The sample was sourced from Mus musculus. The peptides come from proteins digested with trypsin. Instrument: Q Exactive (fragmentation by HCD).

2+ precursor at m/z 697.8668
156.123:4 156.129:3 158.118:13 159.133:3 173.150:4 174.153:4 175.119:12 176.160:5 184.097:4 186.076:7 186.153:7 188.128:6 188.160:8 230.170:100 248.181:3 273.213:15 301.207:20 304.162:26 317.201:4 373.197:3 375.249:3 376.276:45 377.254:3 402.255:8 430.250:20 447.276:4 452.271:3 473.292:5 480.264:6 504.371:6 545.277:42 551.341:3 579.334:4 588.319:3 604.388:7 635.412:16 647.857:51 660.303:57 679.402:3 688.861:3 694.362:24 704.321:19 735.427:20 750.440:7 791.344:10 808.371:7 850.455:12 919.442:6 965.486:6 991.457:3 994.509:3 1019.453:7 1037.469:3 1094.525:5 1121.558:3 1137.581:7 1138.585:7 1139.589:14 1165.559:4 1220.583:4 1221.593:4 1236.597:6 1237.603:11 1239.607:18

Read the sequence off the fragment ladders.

At charge 2+, a precursor m/z of 697.8668 gives a neutral mass of 1393.719 Da.

Beginning at water plus a proton (19.018), read the y ions from the C-terminus:
y1 376.276: +357.258 = K(+229.16)
y 604.388: +228.112 = perhaps D + L/I, or E + V, or M + P (order unknown)
y 735.427: +131.039 = M
y 850.455: +115.028 = D
y 965.486: +115.031 = D
y 1094.525: +129.039 = E
Remainder from the last y ion to MH+: 300.20 = A with the terminal +229.16

b-ion series, N-terminus onward, starting at 1.007 (a proton):
b1 301.207: +300.200 = A with the terminal +229.16
b2 430.250: +129.043 = E
b3 545.277: +115.027 = D
b4 660.303: +115.026 = D
b5 791.344: +131.041 = M
b 1019.453: +228.109 = perhaps D + L/I, or E + V, or M + P (order unknown)
Gap from the last b ion to MH+ - H2O: 357.26 = K(+229.16)

That gives (+229.16)-AEDDM[228.109]K(+229.16); these steps do not settle the rest.

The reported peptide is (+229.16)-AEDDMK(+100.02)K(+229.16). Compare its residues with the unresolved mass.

228.109 Da is K(+100.02), whose residues add up to 228.111.
The whole peptide comes to 1393.716 Da, against 1393.719 measured.

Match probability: 90%
Peak assignments:
tag ion	230.170
a1	273.213
b1	301.207
y1	376.276
a2	402.255
b2	430.250
b3	545.277
y2	604.388
b4	660.303
prec-18^2	688.861
y3	735.427
b5	791.344
y4	850.455
y5	965.486
a6	991.457
b6	1019.453
y6	1094.525